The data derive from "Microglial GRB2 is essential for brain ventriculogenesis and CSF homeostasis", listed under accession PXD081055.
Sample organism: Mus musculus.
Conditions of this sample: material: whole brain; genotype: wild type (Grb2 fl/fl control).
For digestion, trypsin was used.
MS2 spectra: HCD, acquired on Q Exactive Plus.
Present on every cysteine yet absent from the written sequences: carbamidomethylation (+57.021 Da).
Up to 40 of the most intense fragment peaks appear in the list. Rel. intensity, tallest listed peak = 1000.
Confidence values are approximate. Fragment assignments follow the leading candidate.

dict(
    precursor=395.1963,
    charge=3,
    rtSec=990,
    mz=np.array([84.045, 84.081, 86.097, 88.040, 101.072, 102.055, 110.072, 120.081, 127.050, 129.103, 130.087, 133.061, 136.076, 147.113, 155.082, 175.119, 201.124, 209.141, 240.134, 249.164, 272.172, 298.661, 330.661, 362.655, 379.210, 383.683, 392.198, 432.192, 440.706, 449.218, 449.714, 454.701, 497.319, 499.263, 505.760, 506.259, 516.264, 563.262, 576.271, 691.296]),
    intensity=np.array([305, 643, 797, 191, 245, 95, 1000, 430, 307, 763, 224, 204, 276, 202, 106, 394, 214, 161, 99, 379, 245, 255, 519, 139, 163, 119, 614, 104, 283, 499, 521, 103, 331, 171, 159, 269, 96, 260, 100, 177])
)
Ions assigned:
ion	m/z
y1+ +R	175.119
y6++	392.198
y7++ +N	449.218
y8++ +I	505.760
y6-NH3++	383.683
y7-NH3++	440.706
imm. E-H2O	84.045
imm. L/I	86.097
imm. D	88.040
imm. E	102.055
imm. H	110.072
y8++ iso1	506.259
Possible peptides: {"GDINHERGER at M+1": 0.75}